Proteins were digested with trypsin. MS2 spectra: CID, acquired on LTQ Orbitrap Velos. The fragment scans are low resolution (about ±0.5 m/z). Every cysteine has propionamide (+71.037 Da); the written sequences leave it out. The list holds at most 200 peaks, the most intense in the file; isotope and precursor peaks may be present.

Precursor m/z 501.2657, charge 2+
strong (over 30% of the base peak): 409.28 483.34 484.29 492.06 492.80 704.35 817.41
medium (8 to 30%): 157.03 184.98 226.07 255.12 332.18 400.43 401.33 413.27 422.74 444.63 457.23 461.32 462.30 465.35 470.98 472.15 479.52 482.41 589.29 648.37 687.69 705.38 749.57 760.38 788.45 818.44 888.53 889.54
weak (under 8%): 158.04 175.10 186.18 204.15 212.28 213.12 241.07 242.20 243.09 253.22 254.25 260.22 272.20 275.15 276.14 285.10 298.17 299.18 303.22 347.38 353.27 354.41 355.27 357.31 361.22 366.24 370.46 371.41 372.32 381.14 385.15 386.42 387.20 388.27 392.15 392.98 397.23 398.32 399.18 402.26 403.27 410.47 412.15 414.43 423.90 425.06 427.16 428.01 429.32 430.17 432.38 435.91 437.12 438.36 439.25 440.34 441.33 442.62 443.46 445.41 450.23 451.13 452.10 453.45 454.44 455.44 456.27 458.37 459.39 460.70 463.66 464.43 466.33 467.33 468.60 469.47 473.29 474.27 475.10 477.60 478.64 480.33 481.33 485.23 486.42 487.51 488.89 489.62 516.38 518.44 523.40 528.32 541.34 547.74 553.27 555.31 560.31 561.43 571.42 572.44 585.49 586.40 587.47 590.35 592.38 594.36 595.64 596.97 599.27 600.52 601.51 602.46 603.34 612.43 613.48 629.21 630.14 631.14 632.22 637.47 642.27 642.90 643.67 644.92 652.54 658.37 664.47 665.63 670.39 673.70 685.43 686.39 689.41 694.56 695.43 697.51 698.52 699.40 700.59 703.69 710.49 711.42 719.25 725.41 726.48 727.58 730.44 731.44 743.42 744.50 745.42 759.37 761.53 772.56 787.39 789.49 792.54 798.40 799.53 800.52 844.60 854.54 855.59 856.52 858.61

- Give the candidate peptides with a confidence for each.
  {"LAIDQEGAGK": 0.99}

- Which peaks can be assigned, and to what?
  204.15 = y2 | 275.15 = y3 | 332.18 = y4 | 461.32 = y5 | 589.29 = y6 | 704.35 = y7 | 817.41 = y8 | 409.28 = y8^2+ | 888.53 = y9 | 413.27 = b4 | 541.34 = b5 | 670.39 = b6 | 798.40 = b8 | 492.06 = precursor-H2O^2+ | 414.43 = b4 isotope | 590.35 = y6 isotope | 705.38 = y7 isotope | 799.53 = b8 isotope | 818.44 = y8 isotope | 889.54 = y9 isotope

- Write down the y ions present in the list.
  y2, y3, y4, y5, y6, y7, y8 and y9.

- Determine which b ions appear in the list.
  b4, b5, b6 and b8.

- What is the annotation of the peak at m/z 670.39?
  The annotation at m/z 670.39 is b6, which stands for the first 6 residues (LAIDQE), charge 1+.